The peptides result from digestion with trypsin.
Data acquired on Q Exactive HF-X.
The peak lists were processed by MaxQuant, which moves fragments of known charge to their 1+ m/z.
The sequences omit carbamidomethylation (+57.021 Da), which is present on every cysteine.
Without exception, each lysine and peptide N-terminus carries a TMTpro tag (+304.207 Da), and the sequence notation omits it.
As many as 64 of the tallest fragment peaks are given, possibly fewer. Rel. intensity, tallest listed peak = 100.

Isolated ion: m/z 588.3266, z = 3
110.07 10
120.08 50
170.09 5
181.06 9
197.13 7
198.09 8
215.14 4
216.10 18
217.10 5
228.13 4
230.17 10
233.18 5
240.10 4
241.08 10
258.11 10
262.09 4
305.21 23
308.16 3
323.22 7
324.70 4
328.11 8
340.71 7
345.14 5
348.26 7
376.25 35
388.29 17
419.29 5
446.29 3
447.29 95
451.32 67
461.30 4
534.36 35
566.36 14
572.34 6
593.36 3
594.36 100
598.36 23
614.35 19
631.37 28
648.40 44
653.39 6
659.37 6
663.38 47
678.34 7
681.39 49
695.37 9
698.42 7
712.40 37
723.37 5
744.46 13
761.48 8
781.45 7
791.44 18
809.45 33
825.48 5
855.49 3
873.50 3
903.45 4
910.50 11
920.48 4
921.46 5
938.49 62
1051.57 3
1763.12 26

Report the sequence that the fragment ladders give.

For precursor m/z 588.3266 and charge 3+: neutral mass 1761.958 Da.

y series (read from the C-terminus; start 19.018, water plus a proton):
y1 451.32: +432.30 = K(+304.21)
y2 598.36: +147.04 = M(+15.99)
y3 712.40: +114.04 = N
y4 825.48: +113.08 = L/I
From the end of the y ladder to the whole peptide (MH+): 937.49 = a gap, not read here

Reading from the N-terminal end, the b series starts at a proton (1.007):
b1 376.25: +375.24 = A with the terminal +304.21
b2 447.29: +71.04 = A
b3 594.36: +147.07 = F
b4 681.39: +87.03 = S
b5 809.45: +128.06 = Q
b6 938.49: +129.04 = E
b7 1051.57: +113.08 = L/I
From the end of the b ladder to the whole peptide (MH+, less water): 693.38 = a gap, not read here

Record: peptide AAFSQEINM[Oxidation]K, matched; mass 1761.958 Da, calculated. Telling L from I takes more than these masses.

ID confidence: 0.99
Assignments:
y1 451.32
y2 598.36
y3 712.40
y4 825.48
b1 376.25
b2 447.29
b3 594.36
b4 681.39
b5 809.45
b6 938.49
b7 1051.57
y2-CH4SO 534.36
y3-CH4SO 648.40
y3-NH3 695.37
y4-CH4SO 761.48
b4-H2O 663.38
b5-H2O 791.44
b6-H2O 920.48
b6-NH3 921.46
a1 348.26
a2 419.29
a3 566.36
a4 653.39
a5 781.45
a6 910.50
internal SQ-H2O 198.09
internal SQ 216.10
internal IN 228.13
internal QE-H2O 240.10
internal QE 258.11
internal NM[Oxidation] 262.09
internal SQE 345.14
F immonium 120.08
tag ion 305.21